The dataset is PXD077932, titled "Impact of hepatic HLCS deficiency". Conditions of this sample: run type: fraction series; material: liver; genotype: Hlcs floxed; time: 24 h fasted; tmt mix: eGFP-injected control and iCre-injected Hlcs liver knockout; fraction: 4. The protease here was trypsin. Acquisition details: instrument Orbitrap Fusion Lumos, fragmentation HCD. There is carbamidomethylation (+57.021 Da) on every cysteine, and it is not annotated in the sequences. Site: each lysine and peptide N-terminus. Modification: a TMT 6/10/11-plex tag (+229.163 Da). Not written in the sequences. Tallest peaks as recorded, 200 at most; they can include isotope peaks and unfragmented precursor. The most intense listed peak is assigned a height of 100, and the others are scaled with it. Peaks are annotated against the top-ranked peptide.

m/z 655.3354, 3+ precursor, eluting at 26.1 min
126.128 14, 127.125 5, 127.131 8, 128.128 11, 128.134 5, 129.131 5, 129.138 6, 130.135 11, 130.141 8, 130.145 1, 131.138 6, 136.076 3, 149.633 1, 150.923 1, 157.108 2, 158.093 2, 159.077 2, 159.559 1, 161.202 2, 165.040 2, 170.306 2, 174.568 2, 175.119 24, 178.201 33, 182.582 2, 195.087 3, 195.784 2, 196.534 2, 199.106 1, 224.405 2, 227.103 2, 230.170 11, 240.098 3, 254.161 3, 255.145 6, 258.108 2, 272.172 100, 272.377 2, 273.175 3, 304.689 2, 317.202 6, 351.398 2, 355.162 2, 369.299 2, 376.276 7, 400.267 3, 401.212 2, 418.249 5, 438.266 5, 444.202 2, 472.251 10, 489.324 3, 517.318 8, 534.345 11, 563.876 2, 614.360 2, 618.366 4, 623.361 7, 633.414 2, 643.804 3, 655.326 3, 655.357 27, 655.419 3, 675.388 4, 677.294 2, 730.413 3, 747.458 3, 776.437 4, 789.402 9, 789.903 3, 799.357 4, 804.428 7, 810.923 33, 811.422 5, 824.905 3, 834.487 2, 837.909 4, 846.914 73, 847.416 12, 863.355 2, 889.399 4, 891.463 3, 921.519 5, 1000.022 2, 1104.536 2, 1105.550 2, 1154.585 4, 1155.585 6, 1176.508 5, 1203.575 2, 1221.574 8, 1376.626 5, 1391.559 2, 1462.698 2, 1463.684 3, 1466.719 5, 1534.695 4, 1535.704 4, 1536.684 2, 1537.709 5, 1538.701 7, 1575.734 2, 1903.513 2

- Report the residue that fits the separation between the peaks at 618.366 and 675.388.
  Taking the difference yields 57.022, in agreement with glycine (G), residue mass 57.021.

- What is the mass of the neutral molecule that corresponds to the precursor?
  Neutral mass = 3 × (m/z − 1.00728) = 1962.984 Da.

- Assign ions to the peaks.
  175.119 y1, 272.172 y2, 317.202 b1, 418.249 b2, 517.318 b3, 618.366 b4, 675.388 b5, 804.428 b6, 891.463 b7, 1221.574 b11, 789.402 b14++, 846.914 b15++, 157.108 y1-H2O, 158.093 y1-NH3, 254.161 y2-H2O, 255.145 y2-NH3, 1203.575 b11-H2O, 837.909 b15-H2O++, 489.324 a3, 776.437 a6, 159.077 TG internal, 472.251 DTVR internal, 230.170 cleaved tag, 126.128 tag reporter, 127.125 tag reporter, 127.131 tag reporter, 128.128 tag reporter, 128.134 tag reporter, 129.131 tag reporter, 129.138 tag reporter, 130.135 tag reporter, 130.141 tag reporter, 130.145 tag reporter, 131.138 tag reporter, 273.175 y2 13C, 789.903 b14++ 13C, 847.416 b15++ 13C

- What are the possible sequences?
  STVTGESGSADTVRDPR [almost certain, 99%]

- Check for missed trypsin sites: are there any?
  n = 1; after R14.

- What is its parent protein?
  Catalase (Cat, P24270), residues 114 to 130.

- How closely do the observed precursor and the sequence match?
  Since the calculated m/z is 655.3343, the error works out to +1.7 ppm.